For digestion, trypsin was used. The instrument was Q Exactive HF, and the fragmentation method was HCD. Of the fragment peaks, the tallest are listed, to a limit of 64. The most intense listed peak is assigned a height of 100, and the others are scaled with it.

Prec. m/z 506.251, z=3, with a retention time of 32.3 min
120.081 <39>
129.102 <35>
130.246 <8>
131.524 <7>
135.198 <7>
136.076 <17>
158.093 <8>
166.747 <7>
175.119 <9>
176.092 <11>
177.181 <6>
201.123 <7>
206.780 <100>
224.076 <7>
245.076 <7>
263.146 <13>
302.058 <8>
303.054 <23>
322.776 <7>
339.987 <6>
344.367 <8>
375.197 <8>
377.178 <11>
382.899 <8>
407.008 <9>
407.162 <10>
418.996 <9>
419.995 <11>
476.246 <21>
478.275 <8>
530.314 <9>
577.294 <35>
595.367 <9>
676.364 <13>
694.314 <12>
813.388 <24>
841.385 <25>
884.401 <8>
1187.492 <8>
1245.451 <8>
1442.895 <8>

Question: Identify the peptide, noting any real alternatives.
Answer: TERGYSFVTTAER
Certainty: confident, 99%
Other candidates: none found

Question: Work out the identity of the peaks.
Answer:
175.119: y(1)
375.197: y(3)
476.246: y(4)
577.294: y(5)
676.364: y(6)
694.314: b(6)
841.385: b(7)
158.093: y(1)-NH3
813.388: a(7)
120.081: Imm-F
136.076: Imm-Y